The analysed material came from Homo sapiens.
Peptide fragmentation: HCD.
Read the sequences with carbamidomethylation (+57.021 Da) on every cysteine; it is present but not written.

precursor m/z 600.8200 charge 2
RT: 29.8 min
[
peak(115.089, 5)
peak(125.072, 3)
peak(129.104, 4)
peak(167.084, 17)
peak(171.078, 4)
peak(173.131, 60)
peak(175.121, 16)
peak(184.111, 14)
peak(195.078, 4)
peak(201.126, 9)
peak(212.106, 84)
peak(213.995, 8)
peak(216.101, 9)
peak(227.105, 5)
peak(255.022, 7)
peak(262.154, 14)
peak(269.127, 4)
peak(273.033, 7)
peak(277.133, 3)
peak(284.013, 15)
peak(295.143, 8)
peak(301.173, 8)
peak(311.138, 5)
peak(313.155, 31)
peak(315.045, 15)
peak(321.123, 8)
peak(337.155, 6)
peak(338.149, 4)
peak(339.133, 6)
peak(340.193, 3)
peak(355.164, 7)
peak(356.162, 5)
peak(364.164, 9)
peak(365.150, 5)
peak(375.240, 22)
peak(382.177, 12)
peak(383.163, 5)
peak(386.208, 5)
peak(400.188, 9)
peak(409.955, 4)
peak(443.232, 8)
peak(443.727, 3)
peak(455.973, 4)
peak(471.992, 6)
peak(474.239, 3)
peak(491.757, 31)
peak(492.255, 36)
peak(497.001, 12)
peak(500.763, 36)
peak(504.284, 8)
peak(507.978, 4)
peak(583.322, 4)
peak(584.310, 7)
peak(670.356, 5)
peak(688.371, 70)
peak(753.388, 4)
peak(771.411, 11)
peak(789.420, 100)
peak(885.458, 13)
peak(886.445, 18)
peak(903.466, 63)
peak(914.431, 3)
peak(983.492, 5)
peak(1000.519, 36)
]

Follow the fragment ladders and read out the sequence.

Precursor record: m/z 600.8200 | charge 2+ | neutral mass 1199.625 Da.

For the y series, read from the C-terminus and start from water plus a proton (19.018):
y1 175.121: +156.103 = R
y2 262.154: +87.033 = S
y3 375.240: +113.086 = L/I
y4 504.284: +129.044 = E
y6 688.371: +184.087 = a gap, perhaps P + S
y7 789.420: +101.049 = T
y8 903.466: +114.046 = N
y9 1000.519: +97.053 = P
Mass difference, last y ion to MH+: 200.11 = a gap, perhaps L/I + S, or T + V

Combined: <gap 200.11>PNT<gap 184.087>ELSR. These steps give only the mass of each gap. Each L may be isoleucine.

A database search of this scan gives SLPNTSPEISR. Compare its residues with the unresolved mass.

Gap 200.11 -> SL (200.116)
Gap 184.087 -> SP (184.085)
Its calculated mass is 1199.615 Da, and the precursor gives 1199.625.

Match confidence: very high, 99%
Annotated peaks: {"a2": 173.131, "y1": 175.121, "int PN-CO": 184.111, "b2": 201.126, "int PN": 212.106, "int NT": 216.101, "int PE": 227.105, "y2": 262.154, "int PNT-H2O": 295.143, "y5++": 301.173, "int PNT": 313.155, "int PEI": 340.193, "y3": 375.240, "y7-H2O++": 386.208, "int PNTS": 400.188, "y8-H2O++": 443.232, "y8-NH3++": 443.727, "y9-H2O++": 491.757, "y9-H2O++ M+1": 492.255, "y9++": 500.763, "y4": 504.284, "y5-H2O": 583.322, "y5-NH3": 584.310, "y6-H2O": 670.356, "y6": 688.371, "y7-H2O": 771.411, "y7": 789.420, "y8-H2O": 885.458, "y8-NH3": 886.445, "y8": 903.466, "y9-NH3": 983.492, "y9": 1000.519}